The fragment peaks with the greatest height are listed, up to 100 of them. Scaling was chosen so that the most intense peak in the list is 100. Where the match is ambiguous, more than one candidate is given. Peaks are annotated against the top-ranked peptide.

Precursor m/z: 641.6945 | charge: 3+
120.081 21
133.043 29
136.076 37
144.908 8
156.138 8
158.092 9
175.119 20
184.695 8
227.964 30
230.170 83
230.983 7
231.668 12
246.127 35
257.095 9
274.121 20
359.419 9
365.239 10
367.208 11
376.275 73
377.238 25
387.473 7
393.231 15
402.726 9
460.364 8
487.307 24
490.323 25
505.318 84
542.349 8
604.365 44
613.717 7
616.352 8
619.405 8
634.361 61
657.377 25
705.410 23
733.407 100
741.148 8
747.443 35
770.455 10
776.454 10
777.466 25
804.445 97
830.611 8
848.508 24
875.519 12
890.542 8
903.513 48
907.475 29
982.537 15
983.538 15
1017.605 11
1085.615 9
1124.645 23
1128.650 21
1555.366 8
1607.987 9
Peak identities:
mz,ion
120.081,F immonium
133.043,C(cam) immonium
230.170,intact tag
246.127,internal LC(cam)-CO
274.121,internal LC(cam)
376.275,y1
377.238,b1
487.307,y2-H2O
490.323,b2
505.318,y2
604.365,b3
616.352,y3-H2O
634.361,y3
705.410,a4
733.407,b4
747.443,y4
776.454,a5
804.445,b5
875.519,a6
903.513,b6
907.475,y5
Best match: (tmt)-FINEAVLC(cam)LEEK(tmt), probability 99%
PTMs: a TMT 6/10/11-plex tag on the N-terminus, carbamidomethylation on C8 and a TMT 6/10/11-plex tag on K12; Chemical formula: C81[13C]8H145N17[15N]2O25S; Mass error: +1.4 ppm; Bonds covered: 11 of 11; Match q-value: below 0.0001; Neutral mass: 1922.062 Da; Residues whose order the peaks leave open: none

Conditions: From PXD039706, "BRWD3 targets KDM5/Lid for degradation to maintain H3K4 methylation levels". Taxonomy: Drosophila melanogaster. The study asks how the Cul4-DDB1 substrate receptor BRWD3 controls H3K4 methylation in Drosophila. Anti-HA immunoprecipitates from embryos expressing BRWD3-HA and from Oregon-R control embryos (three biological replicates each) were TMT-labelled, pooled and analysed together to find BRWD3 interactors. Sample conditions: material: embryos; time: 18-24 h after egg laying; extract: anti-HA immunoprecipitation; mixed conditions: BRWD3-HA IP and Oregon-R control IP, 3 replicates each. The protease used was trypsin. Run on Orbitrap Fusion, fragmented with HCD.